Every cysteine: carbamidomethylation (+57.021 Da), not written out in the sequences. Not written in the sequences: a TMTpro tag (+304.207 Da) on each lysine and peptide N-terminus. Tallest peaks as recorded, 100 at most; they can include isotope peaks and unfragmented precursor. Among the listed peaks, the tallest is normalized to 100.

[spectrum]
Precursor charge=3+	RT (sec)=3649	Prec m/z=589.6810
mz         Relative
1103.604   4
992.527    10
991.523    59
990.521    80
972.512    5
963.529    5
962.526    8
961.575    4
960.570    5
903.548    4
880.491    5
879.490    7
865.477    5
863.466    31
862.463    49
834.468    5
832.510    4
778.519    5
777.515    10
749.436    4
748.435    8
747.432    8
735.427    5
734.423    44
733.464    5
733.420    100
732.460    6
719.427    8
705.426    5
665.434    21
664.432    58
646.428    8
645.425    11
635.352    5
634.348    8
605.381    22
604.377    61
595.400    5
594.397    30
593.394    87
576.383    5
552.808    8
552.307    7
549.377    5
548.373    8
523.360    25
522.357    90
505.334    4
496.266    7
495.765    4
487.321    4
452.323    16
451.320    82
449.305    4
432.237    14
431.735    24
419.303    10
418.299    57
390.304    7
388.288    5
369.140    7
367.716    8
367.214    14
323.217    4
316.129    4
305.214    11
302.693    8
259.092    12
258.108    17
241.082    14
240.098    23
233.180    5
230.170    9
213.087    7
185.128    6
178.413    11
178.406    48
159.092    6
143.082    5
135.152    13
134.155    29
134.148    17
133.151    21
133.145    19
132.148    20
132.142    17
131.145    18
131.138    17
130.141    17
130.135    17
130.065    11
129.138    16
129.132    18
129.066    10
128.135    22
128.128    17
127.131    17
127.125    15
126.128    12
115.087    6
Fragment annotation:
| m/z | ion |
|---|---|
| 451.32 | y1 +K |
| 522.36 | y2 +A |
| 593.39 | y3 +A |
| 664.43 | y4 +A |
| 777.52 | y5 +L |
| 418.30 | b1 +L |
| 604.38 | b2 +W |
| 733.42 | b3 +E |
| 862.46 | b4 +E |
| 990.52 | b5 +Q |
| 1103.60 | b6 +L |
| 505.33 | y2-NH3 |
| 972.51 | b5-H2O |
| 390.30 | a1 |
| 576.38 | a2 |
| 705.43 | a3 |
| 834.47 | a4 |
| 962.53 | a5 |
| 115.09 | int AA-CO |
| 143.08 | int AA |
| 185.13 | int LA |
| 240.10 | int EQ-H2O |
| 241.08 | int EE-H2O |
| 258.11 | int EQ |
| 259.09 | int EE |
| 316.13 | int WE |
| 159.09 | Imm-W |
| 305.21 | whole tag |
| 126.13 | reporter |
| 127.13 | reporter |
| 127.13 | reporter |
| 128.13 | reporter |
| 128.14 | reporter |
| 129.13 | reporter |
| 129.14 | reporter |
| 130.14 | reporter |
| 130.14 | reporter |
| 131.14 | reporter |
| 131.15 | reporter |
| 132.14 | reporter |
| 132.15 | reporter |
| 133.15 | reporter |
| 133.15 | reporter |
| 134.15 | reporter |
| 134.16 | reporter |
| 135.15 | reporter |
| 419.30 | b1 iso1 |
| 452.32 | y1 iso1 |
| 523.36 | y2 iso1 |
| 594.40 | y3 iso1 |
| 595.40 | y3 iso2 |
| 605.38 | b2 iso1 |
| 665.43 | y4 iso1 |
| 734.42 | b3 iso1 |
| 735.43 | b3 iso2 |
| 778.52 | y5 iso1 |
| 863.47 | b4 iso1 |
| 963.53 | a5 iso1 |
| 991.52 | b5 iso1 |
| 992.53 | b5 iso2 |
Sequence: LWEEQLAAAK [high]
Mods: only the fixed ones | Chemical formula: C69[13C]14H133N15[15N]4O22 | Monoisotopic mass: 1766.0224 Da | Mass error: -0.7 ppm | Share of listed intensity explained: 81% | Backbone bonds with an ion: 9 of 9 | Protein: Glucosidase 2 subunit beta (PRKCSH, P14314) | Residues: 197-206 | Taxon: Homo sapiens | Order taken from the database: none

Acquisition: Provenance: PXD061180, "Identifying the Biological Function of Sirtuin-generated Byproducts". The specimen is from Homo sapiens. The proteins were cleaved with trypsin. Spectra were acquired by HCD fragmentation; the instrument was Orbitrap Fusion Lumos.